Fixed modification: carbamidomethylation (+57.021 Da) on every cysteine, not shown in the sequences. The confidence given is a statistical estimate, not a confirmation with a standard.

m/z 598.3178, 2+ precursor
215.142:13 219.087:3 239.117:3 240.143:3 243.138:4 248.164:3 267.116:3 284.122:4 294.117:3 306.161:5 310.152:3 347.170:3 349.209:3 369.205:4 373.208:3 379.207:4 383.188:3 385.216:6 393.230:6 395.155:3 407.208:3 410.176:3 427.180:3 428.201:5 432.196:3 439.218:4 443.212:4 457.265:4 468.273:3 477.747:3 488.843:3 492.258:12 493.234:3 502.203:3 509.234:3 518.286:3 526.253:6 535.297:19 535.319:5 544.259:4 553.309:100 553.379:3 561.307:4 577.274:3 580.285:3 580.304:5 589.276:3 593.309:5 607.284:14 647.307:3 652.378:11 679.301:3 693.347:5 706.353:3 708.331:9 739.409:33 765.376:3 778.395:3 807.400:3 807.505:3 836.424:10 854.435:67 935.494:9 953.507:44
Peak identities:
y2: 248.164
y3: 385.216
y5: 553.309
y6: 652.378
y7: 739.409
y8: 854.435
y9: 953.507
b2: 243.138
b5: 544.259
y5-H2O: 535.297
y8-H2O: 836.424
y9-H2O: 935.494
b4-H2O: 439.218
b5-H2O: 526.253
a2: 215.142
AHT internal: 310.152
Best candidate: ELVDSVPAHTK
Match probability: 99%
Bond coverage: 7 of 10 | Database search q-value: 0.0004 | Observed mass: 1194.621 Da

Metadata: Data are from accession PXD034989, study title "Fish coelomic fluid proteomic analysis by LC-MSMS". Cleaved with trypsin. Tandem mass spectra were obtained on timsTOF Pro.